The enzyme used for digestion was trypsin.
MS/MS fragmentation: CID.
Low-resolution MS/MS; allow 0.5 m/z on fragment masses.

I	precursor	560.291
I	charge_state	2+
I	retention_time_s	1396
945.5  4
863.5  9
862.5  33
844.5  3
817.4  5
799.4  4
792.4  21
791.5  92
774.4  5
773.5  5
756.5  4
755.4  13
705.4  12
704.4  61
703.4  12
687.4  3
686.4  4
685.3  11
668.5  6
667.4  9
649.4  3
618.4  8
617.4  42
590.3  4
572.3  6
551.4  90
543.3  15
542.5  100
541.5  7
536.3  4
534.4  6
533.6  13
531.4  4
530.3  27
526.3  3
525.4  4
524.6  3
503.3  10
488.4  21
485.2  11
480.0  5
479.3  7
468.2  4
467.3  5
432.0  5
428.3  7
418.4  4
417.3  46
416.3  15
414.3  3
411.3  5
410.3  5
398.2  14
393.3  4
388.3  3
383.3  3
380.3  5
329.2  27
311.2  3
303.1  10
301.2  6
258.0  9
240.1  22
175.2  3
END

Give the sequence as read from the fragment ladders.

The precursor is at m/z 560.291, its charge is 2+, and its neutral mass is 1118.567 Da.

y fragments, read from the C-terminus, starting with one water and one proton (19.018):
y1 175.2: +156.2 = R
y2 303.1: +127.9 = K/Q
y3 417.3: +114.2 = N
y4 530.3: +113.0 = L/I
y5 617.4: +87.1 = S
y6 704.4: +87.0 = S
y7 791.5: +87.1 = S
y8 862.5: +71.0 = A
From the last y ion to the whole peptide (MH+): 257.1 = possibly A + W, or E + K/Q, or R + T (order not shown)

b-ion series, N-terminus onward, starting at 1.007 (a proton):
b? 258.0: +257.0 = possibly A + W, or E + K/Q, or R + T (order not shown)
b? 329.2: +71.2 = A
b? 416.3: +87.1 = S
b? 503.3: +87.0 = S
b? 590.3: +87.0 = S
b? 703.4: +113.1 = L/I
b? 817.4: +114.0 = N
b? 945.5: +128.1 = K/Q
Subtract the last b ion from the whole peptide (MH+, less water): 156.1 = R

Putting the steps together: (257.0 Da)ASSSLN(K/Q)R. This is not a full sequence. Read L as L or I.

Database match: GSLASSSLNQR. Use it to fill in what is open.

- GSL: calculated 257.138, observed 257.0
The peptide's calculated mass is 1118.568 Da.

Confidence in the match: 99%
Interpreted peaks:
| m/z | ion |
|---|---|
| 175.2 | y1+ |
| 303.1 | y2+ |
| 417.3 | y3+ |
| 530.3 | y4+ |
| 617.4 | y5+ |
| 704.4 | y6+ |
| 791.5 | y7+ |
| 862.5 | y8+ |
| 488.4 | y9++ |
| 258.0 | b3+ |
| 329.2 | b4+ |
| 416.3 | b5+ |
| 503.3 | b6+ |
| 590.3 | b7+ |
| 703.4 | b8+ |
| 817.4 | b9+ |
| 945.5 | b10+ |
| 773.5 | y7-H2O+ |
| 844.5 | y8-H2O+ |
| 240.1 | b3-H2O+ |
| 311.2 | b4-H2O+ |
| 398.2 | b5-H2O+ |
| 485.2 | b6-H2O+ |
| 572.3 | b7-H2O+ |
| 685.3 | b8-H2O+ |
| 799.4 | b9-H2O+ |
| 301.2 | a4+ |
| 388.3 | a5+ |
| 551.4 | parent-H2O++ |
| 418.4 | y3+ isotope |
| 531.4 | y4+ isotope |
| 618.4 | y5+ isotope |
| 705.4 | y6+ isotope |
| 792.4 | y7+ isotope |
| 863.5 | y8+ isotope |